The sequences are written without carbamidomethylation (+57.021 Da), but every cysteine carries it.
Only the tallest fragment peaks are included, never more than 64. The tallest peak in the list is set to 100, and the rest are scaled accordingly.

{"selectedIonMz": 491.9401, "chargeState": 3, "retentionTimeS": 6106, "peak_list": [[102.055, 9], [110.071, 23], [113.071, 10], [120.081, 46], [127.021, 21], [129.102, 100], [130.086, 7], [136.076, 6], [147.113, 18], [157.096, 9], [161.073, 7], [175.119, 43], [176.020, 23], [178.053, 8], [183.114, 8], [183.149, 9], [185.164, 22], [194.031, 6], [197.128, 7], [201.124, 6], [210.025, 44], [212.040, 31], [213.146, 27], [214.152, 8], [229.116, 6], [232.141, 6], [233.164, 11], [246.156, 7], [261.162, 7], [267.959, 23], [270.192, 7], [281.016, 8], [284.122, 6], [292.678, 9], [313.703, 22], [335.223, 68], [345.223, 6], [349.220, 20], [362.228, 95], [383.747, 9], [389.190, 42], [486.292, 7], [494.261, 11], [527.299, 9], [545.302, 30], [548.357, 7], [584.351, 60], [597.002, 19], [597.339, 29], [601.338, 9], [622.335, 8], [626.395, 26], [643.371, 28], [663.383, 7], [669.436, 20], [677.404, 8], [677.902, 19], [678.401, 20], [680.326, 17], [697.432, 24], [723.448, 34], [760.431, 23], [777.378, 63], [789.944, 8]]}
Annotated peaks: {"147.113": "y(1)+", "494.261": "y(4)+", "680.326": "y(6)+", "777.378": "y(7)+", "389.190": "y(7)++", "270.192": "b(2)+", "584.351": "b(5)+", "292.678": "b(5)++", "697.432": "b(6)+", "349.220": "b(6)++", "129.102": "y(1)-H2O+", "130.086": "y(1)-NH3+", "669.436": "a(6)+", "284.122": "internal PAD", "102.055": "Imm-E", "120.081": "Imm-F"}
Interpretation: RLKGELPADFAEK (very strong, 99%)
Modifications: none; Molecular formula: C66H108N18O20; Precursor error: -0.2 ppm; Share of listed intensity explained: 34%; Bond coverage: 6 of 12; Source protein: Transketolase (tktA, Q9I5Y8); Position in protein: 327-339; Precursor neutral mass: 1472.798 Da; Residues whose order the peaks leave open: R1-L2, K3-E5, A8-D9, F10-E12

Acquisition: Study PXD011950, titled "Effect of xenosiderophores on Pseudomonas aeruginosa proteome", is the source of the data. Sample organism: Pseudomonas aeruginosa PAO1. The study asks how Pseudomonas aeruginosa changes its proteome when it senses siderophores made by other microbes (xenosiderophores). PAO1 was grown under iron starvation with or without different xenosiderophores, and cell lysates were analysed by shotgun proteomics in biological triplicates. Sample conditions: strain: PAO1; material: cell lysate; medium: iron-starvation medium. The digest was prepared with trypsin. The instrument was Q Exactive.